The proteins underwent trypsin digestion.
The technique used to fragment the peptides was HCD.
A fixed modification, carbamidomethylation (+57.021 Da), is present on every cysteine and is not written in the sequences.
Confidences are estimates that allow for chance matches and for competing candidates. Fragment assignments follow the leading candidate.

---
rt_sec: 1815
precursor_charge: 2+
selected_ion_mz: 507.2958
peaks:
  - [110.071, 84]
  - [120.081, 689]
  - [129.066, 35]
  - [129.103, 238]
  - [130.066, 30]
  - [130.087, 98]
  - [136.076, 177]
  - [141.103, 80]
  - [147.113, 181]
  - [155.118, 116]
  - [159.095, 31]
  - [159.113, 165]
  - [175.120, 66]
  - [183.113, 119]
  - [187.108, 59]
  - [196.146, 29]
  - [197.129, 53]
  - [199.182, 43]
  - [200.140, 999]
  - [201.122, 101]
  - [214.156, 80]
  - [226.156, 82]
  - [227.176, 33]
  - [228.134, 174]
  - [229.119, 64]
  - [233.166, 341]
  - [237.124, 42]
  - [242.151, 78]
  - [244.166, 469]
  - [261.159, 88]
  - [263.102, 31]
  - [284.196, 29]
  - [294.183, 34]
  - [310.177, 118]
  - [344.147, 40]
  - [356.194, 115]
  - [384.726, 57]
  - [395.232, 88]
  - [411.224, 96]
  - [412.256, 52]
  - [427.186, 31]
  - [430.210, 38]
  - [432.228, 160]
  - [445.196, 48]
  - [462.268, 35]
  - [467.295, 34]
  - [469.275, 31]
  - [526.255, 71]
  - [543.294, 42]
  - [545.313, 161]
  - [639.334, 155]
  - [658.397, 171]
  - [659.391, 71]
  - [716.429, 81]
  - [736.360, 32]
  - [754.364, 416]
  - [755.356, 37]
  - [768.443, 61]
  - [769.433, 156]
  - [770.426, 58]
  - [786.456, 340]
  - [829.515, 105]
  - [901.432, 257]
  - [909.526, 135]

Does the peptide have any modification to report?
No.

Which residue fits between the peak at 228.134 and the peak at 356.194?
The observed gap, 128.060, agrees with the residue mass of glutamine (Q), 128.059.

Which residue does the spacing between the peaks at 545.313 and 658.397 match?
The distance between the peaks is 113.084, which fits the residue mass of leucine or isoleucine (L/I), 113.084.

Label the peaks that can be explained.
200.14 a2
244.17 y2
786.46 y7
129.10 y1-H2O
147.11 y1
228.13 b2
658.40 y6
545.31 y5
432.23 y4
769.43 y7-NH3
356.19 b3
130.09 y1-NH3
226.16 y2-H2O
770.43 b7
412.26 QIIG internal
469.28 b4
284.20 IIG internal

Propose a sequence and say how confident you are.
  NIQIIGMPK: very high, 99%
Probably mixed in: LFDLDTYK [z=2] - b2 261.16, y2 310.18, y3 411.22, y4 526.26, y5 639.33, y6 754.36, y7 901.43